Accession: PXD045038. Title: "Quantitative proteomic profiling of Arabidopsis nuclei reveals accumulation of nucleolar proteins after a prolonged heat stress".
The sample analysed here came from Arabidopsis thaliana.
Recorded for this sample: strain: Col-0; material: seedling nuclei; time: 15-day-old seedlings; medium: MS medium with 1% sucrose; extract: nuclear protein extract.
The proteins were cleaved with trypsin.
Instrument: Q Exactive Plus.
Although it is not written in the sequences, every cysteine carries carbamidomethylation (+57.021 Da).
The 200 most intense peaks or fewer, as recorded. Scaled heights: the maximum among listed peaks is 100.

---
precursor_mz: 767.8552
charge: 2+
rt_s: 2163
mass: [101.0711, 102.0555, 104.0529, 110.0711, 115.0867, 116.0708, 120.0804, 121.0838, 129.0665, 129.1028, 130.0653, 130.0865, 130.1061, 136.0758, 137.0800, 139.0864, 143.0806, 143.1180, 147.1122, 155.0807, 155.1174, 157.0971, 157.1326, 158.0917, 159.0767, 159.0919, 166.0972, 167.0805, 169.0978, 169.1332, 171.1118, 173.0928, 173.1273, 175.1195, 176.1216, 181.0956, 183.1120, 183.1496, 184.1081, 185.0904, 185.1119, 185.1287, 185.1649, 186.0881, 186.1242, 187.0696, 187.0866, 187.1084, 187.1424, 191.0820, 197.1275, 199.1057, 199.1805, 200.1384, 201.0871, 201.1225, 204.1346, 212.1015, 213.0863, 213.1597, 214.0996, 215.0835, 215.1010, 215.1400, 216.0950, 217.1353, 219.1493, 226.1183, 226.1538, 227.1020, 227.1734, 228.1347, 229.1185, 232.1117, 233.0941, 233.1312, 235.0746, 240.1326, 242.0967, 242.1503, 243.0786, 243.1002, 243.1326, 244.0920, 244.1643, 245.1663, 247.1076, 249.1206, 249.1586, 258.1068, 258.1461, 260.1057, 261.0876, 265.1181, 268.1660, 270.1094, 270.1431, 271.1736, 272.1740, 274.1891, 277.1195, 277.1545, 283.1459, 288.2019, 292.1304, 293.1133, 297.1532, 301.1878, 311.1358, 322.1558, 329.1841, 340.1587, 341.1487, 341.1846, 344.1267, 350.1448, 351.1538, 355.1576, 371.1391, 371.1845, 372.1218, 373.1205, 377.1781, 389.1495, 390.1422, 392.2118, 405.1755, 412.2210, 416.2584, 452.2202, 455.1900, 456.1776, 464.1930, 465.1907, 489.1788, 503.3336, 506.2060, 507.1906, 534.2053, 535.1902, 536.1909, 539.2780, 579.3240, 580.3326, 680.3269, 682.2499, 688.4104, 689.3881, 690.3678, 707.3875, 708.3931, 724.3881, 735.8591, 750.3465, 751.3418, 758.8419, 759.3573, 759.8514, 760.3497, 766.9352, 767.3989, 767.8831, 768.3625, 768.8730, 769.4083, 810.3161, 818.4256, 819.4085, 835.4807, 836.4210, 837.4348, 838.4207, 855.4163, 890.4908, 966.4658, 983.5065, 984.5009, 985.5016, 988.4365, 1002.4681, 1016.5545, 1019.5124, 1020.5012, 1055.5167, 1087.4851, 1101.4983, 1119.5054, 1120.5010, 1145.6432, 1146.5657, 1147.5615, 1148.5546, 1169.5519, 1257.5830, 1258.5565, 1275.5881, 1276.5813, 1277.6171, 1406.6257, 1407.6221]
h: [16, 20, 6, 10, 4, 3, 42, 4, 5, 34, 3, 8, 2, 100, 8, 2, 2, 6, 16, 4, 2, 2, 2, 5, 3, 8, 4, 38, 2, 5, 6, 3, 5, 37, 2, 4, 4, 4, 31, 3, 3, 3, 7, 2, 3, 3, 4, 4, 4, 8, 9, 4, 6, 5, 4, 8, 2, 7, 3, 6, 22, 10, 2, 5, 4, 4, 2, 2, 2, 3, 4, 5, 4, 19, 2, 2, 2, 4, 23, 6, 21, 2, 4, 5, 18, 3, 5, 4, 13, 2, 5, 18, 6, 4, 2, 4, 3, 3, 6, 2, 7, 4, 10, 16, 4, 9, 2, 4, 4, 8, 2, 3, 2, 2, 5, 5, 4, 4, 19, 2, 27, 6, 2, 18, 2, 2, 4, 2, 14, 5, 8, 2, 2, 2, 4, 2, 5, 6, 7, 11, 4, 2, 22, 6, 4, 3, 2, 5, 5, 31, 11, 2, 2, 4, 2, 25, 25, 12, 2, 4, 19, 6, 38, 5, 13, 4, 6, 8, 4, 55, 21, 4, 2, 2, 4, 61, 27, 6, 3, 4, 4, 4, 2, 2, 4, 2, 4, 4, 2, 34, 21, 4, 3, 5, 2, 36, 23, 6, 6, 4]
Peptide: QMEYFEQYQLR
Probability: 99%
Formula: C69H99N17O21S; Matched intensity: 52%; Bond coverage: 10 of 10; Neutral mass: 1533.696 Da
Marked peaks: 136.0758 (imm. Y), 983.5065 (y7), 836.4210 (y6), 120.0804 (imm. F), 175.1195 (y1), 1275.5881 (y9), 1146.5657 (y8), 707.3875 (y5), 372.1218 (b3-17), 758.8419 (prec-18^2), 242.0967 (b2-18), 1276.5813 (y9 iso1), 579.3240 (y4), 1147.5615 (y8 iso1), 243.0786 (b2-17), 102.0555 (imm. E), 232.1117 (a2), 371.1391 (b3-18), 389.1495 (b3), 260.1057 (b2), 101.0711 (a1), 288.2019 (y2), 416.2584 (y3), 708.3931 (y5 iso1), 535.1902 (b4-17), 283.1459 (internal YF-28), 293.1133 (internal EY), 137.0800 (imm. Y iso1), 819.4085 (y6-17), 534.2053 (b4-18), 277.1195 (internal FE), 104.0529 (imm. M), 580.3326 (y4 iso1), 1406.6257 (y10), 261.0876 (internal ME), 818.4256 (y6-18), 242.1503 (internal QL), 1257.5830 (y9-18), 158.0917 (y1-17), 690.3678 (y5-17), 249.1206 (internal FE-28), 311.1358 (internal YF), 292.1304 (internal QY), 536.1909 (b4-17 iso1), 405.1755 (internal FEQ), 265.1181 (internal EY-28), 1407.6221 (y10 iso1), 966.4658 (y7-17), 810.3161 (b6-18), 121.0838 (imm. F iso1), 271.1736 (y2-17), 682.2499 (b5-17), 258.1068 (internal EQ), 1258.5565 (y9-17), 233.0941 (internal ME-28), 243.1002 (b2-18 iso1), 176.1216 (y1 iso1)